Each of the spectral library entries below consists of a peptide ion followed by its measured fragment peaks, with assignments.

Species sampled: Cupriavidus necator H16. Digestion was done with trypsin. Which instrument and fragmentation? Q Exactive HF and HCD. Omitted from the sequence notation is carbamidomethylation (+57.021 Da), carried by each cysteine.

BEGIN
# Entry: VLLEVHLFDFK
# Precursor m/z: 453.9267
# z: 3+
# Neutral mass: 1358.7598
# Peak m/z	intensity	assignment
101.108	13	imm. K
102.055	33	imm. E
110.072	222	imm. H
120.081	222	imm. F
129.102	332	y1-H2O
130.086	160	y1-NH3
136.076	22
147.113	313	y1
166.061	29
185.165	960	a2
199.181	257	int. LL-CO
201.123	53
206.129	10
209.140	31	int. VH-CO
213.160	229	b2
215.139	195	int. LE-CO
219.149	21
220.108	20
223.154	36	int. HL-CO
227.175	143	int. LL
231.149	19
237.135	110	int. VH
243.134	349	int. LE
251.150	96	int. HL
263.103	12	int. FD
276.171	94	y2-H2O
277.155	28	y2-NH3
294.181	999	y2
338.181	11
342.202	13	int. LEV
348.166	38	int. EVH-H2O
350.218	53	int. VHL
356.218	99	int. LLE
366.178	78	int. EVH
376.188	40	int. LFD
380.207	11
394.171	20
398.218	34	int. HLF
403.713	126	y6++
409.208	72	y3
451.265	72
461.250	32
479.261	183	int. LEVH
493.276	10
508.764	80	y8-H2O++
513.246	189	int. HLFD
517.770	70	y8++
556.276	175	y4
564.350	73
574.311	252	y9++
592.346	170
612.315	118
626.330	11
630.853	55	y10++
660.314	35
662.324	11
663.309	12
669.360	251	y5
705.430	38
723.346	57
739.412	39
741.357	80
759.382	25
761.392	20
788.406	28	y6-H2O
806.419	301	y6
854.441	263
905.489	180	y7
967.524	75
1001.505	21
1016.519	34	y8-H2O
1034.531	141	y8
1147.609	25	y9
END
ID confidence: 0.99

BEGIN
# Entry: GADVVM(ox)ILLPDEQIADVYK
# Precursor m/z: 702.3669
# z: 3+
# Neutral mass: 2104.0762
# Peak m/z	intensity	assignment
147.076	336	y2-NH3++
147.113	164	y1
157.061	126
159.092	267
169.097	129
175.071	106
175.119	258
183.149	92
185.092	200
185.165	99
197.129	122
199.181	106
201.088	112
201.124	143
203.067	251
213.087	303
215.139	114
216.098	91	a3
218.114	252
227.175	108
228.134	110
233.165	551
244.093	434	b3
247.111	95
261.128	92
261.160	694
262.119	107
282.182	128
310.176	232	y2
314.153	157
315.130	88
315.166	137	a4
318.093	370
325.151	180	b4-H2O
332.164	128
342.130	215	int. PDE
343.161	331	b4
357.176	97
360.195	139	int. VM(ox)I
360.227	116
374.212	246	int. M(ox)IL
385.170	107
405.046	596
409.245	120	y3
430.276	118
470.188	192	int. PDEQ
473.280	116	int. VM(ox)IL
487.265	188
487.300	137
524.271	142	y4
583.273	100	int. PDEQI
589.294	582	y10++
595.309	492	y5
600.382	150
603.874	127
645.833	104	y11++
687.720	704
690.395	378
708.395	366	y6
713.468	137
725.911	154
729.441	190
758.881	117
769.336	166
782.453	256
784.900	93
800.478	182
802.427	134
815.431	294	b8
816.393	110
816.896	143
819.426	109	y7-NH3
836.455	156	y7
838.993	220
840.939	99
841.440	115
859.446	248
872.938	260
876.531	412
887.483	95
890.474	178
903.517	224
922.474	239
928.522	151	b9
939.034	259
942.487	114
947.571	289
963.546	126
965.495	206	y8
972.531	184
982.551	537
1031.077	999
1080.522	233	y9
1089.508	97
1114.621	103
1138.601	96
1144.488	114
1174.689	114
1177.574	672	y10
1290.661	106	y11
END
ID confidence: 0.99